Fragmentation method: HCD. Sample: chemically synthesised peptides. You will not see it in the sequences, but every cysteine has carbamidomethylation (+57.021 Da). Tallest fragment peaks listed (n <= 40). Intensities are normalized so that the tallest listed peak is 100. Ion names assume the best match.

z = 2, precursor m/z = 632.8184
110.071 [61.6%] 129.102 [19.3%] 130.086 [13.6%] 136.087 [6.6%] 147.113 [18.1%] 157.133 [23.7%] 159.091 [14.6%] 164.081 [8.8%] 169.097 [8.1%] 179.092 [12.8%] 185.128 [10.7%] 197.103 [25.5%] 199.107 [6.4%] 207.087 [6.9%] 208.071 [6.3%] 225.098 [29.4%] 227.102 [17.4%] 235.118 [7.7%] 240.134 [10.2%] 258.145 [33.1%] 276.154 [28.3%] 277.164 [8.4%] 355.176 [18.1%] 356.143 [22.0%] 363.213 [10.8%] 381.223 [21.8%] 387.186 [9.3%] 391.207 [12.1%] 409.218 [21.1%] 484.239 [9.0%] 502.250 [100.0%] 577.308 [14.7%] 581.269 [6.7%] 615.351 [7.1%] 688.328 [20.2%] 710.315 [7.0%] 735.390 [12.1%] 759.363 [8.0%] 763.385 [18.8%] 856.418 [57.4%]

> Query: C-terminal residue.
Residue: lysine (K).

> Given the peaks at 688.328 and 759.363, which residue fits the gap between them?
The match is alanine (A): gap 71.035, residue mass 71.037.

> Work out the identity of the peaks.
502.250 [y4] | 110.071 [imm. H] | 856.418 [y7] | 258.145 [y2-18] | 225.098 [internal SH] | 276.154 [y2] | 197.103 [internal SH-28] | 157.133 [a2] | 356.143 [internal PEE] | 381.223 [a4] | 409.218 [b4] | 688.328 [y5] | 129.102 [y1-18] | 763.385 [b7] | 355.176 [internal PAW] | 147.113 [y1] | 227.102 [internal PE] | 577.308 [b6] | 159.091 [imm. W] | 130.086 [y1-17] | 735.390 [a7] | 391.207 [b4-18] | 185.128 [b2] | 387.186 [y3-18] | 484.239 [y4-18] | 169.097 [internal PA] | 759.363 [y6] | 235.118 [internal HP] | 710.315 [internal PAWPEE] | 207.087 [internal SH-18] | 581.269 [internal PAWPE] | 199.107 [internal PE-28]

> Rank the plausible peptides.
{"ALSHPAWPEEK": "very strong, 99%"}

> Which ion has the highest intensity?
It is y4 at m/z 502.250: the last 4 residues (PEEK), charge 1+.